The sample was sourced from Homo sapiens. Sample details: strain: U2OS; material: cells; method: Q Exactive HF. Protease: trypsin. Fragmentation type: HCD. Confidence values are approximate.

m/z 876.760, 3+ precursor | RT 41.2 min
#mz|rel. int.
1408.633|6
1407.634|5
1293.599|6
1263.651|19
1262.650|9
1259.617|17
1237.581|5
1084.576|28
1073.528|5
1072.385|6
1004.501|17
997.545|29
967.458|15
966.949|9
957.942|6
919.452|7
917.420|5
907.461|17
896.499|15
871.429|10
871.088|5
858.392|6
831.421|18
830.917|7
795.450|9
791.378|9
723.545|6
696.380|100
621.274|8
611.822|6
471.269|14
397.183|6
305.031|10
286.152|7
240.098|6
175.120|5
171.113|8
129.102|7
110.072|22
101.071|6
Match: GPNQSHGIGTASWNHSTTVPQPQAR, 99%
Theoretical neutral mass: 2627.2589 Da | Share of listed intensity explained: 75% | Cleavages seen: 12 of 24 | Protein's organism: Homo sapiens | Precursor neutral mass: 2627.258 Da
Explained peaks: 101.071 imm. Q, 110.072 imm. H, 171.113 int GI, 175.120 y1, 397.183 b4, 471.269 y4, 621.274 b6, 696.380 y6, 791.378 b8, 795.450 y7, 831.421 y15-H2O^2, 858.392 b17-NH3^2, 871.088 precursor-NH3^3, 871.429 precursor-NH3^3 13C, 896.499 y8, 917.420 b18^2, 919.452 y17^2, 957.942 b19-H2O^2, 966.949 b19^2, 967.458 b19^2 13C, 997.545 y9, 1004.501 y19^2, 1084.576 y10, 1293.599 b13, 1407.634 b14, 1408.633 b14 13C